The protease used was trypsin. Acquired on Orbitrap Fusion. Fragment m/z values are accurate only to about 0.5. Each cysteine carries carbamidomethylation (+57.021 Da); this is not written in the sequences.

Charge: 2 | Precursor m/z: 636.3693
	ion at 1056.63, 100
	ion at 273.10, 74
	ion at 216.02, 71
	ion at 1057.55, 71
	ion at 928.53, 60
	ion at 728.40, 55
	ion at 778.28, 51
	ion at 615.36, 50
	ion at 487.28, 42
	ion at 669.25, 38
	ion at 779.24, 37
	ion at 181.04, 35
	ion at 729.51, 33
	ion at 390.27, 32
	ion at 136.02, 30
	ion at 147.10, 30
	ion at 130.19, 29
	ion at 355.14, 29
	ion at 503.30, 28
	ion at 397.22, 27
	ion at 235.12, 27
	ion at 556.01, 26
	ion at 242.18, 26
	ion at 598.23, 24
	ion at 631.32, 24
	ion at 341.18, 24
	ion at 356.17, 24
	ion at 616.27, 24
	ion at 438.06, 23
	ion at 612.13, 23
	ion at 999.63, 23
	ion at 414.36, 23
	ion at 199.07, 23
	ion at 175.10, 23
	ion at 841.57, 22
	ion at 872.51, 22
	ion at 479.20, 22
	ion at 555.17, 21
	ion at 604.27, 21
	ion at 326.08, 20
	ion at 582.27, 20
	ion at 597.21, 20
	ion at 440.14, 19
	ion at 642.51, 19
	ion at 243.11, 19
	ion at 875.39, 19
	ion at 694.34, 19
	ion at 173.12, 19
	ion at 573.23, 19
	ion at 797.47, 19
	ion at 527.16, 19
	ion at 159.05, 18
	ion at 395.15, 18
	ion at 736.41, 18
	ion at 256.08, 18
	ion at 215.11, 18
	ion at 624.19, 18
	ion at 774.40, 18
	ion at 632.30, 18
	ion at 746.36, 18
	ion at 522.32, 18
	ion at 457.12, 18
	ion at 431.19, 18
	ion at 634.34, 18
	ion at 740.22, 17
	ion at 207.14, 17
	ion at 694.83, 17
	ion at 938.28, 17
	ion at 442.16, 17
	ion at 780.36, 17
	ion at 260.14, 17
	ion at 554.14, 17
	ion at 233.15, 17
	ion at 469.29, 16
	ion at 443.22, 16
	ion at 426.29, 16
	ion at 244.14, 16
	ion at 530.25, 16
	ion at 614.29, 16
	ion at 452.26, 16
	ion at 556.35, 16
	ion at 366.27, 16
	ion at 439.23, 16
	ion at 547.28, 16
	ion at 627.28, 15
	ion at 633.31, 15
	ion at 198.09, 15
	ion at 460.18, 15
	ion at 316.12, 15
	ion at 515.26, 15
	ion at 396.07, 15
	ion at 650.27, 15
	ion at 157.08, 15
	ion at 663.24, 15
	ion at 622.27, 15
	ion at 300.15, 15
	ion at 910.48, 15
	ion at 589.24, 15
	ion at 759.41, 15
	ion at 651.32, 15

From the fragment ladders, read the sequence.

The precursor appears at m/z 636.3693 with charge 2+; its neutral mass is 1270.724 Da.

For the y series, read from the C-terminus and start from water plus a proton (19.018):
y1 147.10: +128.08 = K/Q
y2 260.14: +113.04 = L/I
y4 487.28: +227.14 = a gap that may be A + R, or K/Q + V, or L/I + N (this step gives no order)
y5 615.36: +128.08 = K/Q
y6 728.40: +113.04 = L/I
y7 841.57: +113.17 = L/I
y8 928.53: +86.96 = S
y9 999.63: +71.10 = A
y10 1056.63: +57.00 = G
How far from the last y ion to MH+? 215.10 = a gap that may be K/Q + S, or N + T (this step gives no order)

The b ions, taken from the N-terminus, build up from a proton (1.007):
b2 216.02: +215.01 = a gap that may be K/Q + S, or N + T (this step gives no order)
b3 273.10: +57.08 = G
b5 431.19: +158.09 = a gap that may be A + S, or G + T (this step gives no order)

The steps fix [215.01 Da]GASLL(K/Q)[227.14 Da]L(K/Q), where a mass stands for residues that they leave open. L is written for L/I.

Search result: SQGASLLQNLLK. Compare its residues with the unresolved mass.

- SQ: calculated 215.091, observed 215.01
- NL: calculated 227.127, observed 227.14
Its calculated mass is 1270.725 Da, and the precursor gives 1270.724.

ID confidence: near certain
Annotation: 147.10 (y1+), 260.14 (y2+), 487.28 (y4+), 615.36 (y5+), 728.40 (y6+), 841.57 (y7+), 928.53 (y8+), 999.63 (y9+), 1056.63 (y10+), 216.02 (b2+), 273.10 (b3+), 431.19 (b5+), 242.18 (y2-H2O+), 469.29 (y4-H2O+), 198.09 (b2-H2O+), 199.07 (b2-NH3+), 256.08 (b3-NH3+), 326.08 (b4-H2O+), 316.12 (a4+), 627.28 (p-H2O++), 616.27 (y5+ M+1), 729.51 (y6+ M+1), 1057.55 (y10+ M+1)